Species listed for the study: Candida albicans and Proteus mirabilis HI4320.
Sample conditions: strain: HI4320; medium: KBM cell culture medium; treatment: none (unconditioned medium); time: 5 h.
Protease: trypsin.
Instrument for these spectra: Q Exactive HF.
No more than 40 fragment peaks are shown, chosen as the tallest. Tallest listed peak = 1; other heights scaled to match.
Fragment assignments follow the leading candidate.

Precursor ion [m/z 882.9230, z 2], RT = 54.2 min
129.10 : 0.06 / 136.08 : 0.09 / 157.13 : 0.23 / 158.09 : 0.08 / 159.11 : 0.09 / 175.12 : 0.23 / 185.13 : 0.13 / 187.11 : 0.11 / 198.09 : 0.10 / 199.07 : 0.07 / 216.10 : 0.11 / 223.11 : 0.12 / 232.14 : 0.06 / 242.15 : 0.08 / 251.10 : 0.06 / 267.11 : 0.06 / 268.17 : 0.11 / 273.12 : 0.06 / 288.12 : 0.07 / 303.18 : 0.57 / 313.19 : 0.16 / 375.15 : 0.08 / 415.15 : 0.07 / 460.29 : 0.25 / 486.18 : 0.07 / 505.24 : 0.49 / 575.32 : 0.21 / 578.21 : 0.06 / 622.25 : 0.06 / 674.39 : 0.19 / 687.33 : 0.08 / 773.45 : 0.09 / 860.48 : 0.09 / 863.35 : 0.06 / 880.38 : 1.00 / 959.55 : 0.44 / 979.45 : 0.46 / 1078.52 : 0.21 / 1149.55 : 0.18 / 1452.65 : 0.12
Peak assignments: y1 at 175.12, y2 at 232.14, y3 at 303.18, y5 at 505.24, y8 at 880.38, y9 at 979.45, y10 at 1078.52, y11 at 1149.55, y14 at 1452.65, b2 at 185.13, b3 at 313.19, b7 at 687.33, y1-NH3 at 158.09, y8-NH3 at 863.35, a2 at 157.13, internal QS-H2O at 198.09, internal QS at 216.10, internal IQ at 242.15, internal SEA at 288.12, internal SSEA at 375.15, internal PYDSD at 578.21, Y immonium at 136.08
ID: AIQSSEAVVPYDSDAGR
Certainty: 0.99
Modifications: none | Calculated monoisotopic mass: 1763.8326 Da | Precursor mass error: -0.7 ppm | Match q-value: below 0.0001 | From protein: Exported protein (PMI1199, B4ETS9) | Position in protein: 182-198 | Species: Proteus mirabilis | Precursor neutral mass: 1763.831 Da | Residues the ladder does not order: A1-I2, S4-E6, P10-D12, S13-D14